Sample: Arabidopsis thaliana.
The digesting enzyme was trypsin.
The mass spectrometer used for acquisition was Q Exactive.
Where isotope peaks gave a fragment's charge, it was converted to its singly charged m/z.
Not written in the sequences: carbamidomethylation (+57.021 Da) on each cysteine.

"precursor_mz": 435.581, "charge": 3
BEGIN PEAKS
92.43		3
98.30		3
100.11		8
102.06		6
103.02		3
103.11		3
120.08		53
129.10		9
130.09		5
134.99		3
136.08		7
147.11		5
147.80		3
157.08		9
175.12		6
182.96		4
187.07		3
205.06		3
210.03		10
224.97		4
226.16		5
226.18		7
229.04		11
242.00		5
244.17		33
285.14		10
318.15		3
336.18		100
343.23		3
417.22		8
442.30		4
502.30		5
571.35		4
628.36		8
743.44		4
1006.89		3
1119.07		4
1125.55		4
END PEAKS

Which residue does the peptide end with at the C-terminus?
Lysine, K.

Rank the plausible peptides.
- IVM[Oxidation]GLFGEVVPK, probability 99%

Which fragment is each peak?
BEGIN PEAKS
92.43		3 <unknown>
98.30		3 <unknown>
100.11		8 <unknown>
102.06		6 <Imm-E>
103.02		3 <unknown>
103.11		3 <unknown>
120.08		53 <Imm-F>
129.10		9 <y1-H2O>
130.09		5 <y1-NH3>
134.99		3 <unknown>
136.08		7 <unknown>
147.11		5 <y1>
147.80		3 <unknown>
157.08		9 <unknown>
175.12		6 <unknown>
182.96		4 <unknown>
187.07		3 <unknown>
205.06		3 <unknown>
210.03		10 <unknown>
224.97		4 <unknown>
226.16		5 <y2-H2O>
226.18		7 <unknown>
229.04		11 <unknown>
242.00		5 <unknown>
244.17		33 <y2>
285.14		10 <unknown>
318.15		3 <M[Oxidation]GL internal>
336.18		100 <unknown>
343.23		3 <y3>
417.22		8 <b4>
442.30		4 <y4>
502.30		5 <unknown>
571.35		4 <y5>
628.36		8 <y6>
743.44		4 <unknown>
1006.89		3 <unknown>
1119.07		4 <unknown>
1125.55		4 <unknown>
END PEAKS

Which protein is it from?
Peptidyl-prolyl cis-trans isomerase CYP20-3, chloroplastic (CYP20-3, P34791), residues 111 to 122 (other genes whose proteins hold it: 2).

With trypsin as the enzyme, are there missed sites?
No missed cleavages.

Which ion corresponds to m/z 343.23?
m/z 343.23 is y3: the last 3 residues (VPK), charge 1+.

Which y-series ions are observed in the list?
y1, y2, y3, y4, y5 and y6.